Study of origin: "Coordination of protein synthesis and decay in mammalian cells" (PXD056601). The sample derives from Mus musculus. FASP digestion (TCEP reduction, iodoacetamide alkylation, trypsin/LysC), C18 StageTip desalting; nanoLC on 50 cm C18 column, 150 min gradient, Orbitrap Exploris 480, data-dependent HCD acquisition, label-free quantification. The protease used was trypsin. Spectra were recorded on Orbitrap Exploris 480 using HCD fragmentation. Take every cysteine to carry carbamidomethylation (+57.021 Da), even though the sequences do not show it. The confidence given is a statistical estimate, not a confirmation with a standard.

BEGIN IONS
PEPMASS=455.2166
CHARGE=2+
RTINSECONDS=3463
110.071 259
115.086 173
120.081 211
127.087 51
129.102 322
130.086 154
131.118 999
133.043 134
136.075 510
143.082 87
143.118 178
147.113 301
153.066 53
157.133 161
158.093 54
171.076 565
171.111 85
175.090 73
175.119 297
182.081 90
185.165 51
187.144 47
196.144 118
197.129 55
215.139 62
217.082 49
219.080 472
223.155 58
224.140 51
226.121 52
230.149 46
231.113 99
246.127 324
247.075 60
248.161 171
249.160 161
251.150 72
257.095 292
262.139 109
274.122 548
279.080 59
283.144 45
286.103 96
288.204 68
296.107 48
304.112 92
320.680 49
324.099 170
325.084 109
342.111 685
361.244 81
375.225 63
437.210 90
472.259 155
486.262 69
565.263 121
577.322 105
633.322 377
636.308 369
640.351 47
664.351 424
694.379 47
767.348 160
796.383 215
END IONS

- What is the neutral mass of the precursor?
  908.419 Da, from (m/z − 1.00728) × 2.

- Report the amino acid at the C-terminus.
  R, arginine.

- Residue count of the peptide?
  Length: 8 residues.

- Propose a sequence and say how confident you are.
  AAMAQFDR
Reliability: 99%

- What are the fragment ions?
  a2: 115.086
immonium F: 120.081
b2: 143.082
y1-NH3: 158.093
y1: 175.119
a3: 246.127
b3: 274.122
y4++: 283.144
y3: 437.210
y5: 636.308
y6: 767.348

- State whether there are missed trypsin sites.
  None were missed.

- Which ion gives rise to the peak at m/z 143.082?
  It is b2 at m/z 143.082: the first 2 residues (AA), charge 1+.

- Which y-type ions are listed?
  y1, y3, y4, y5 and y6.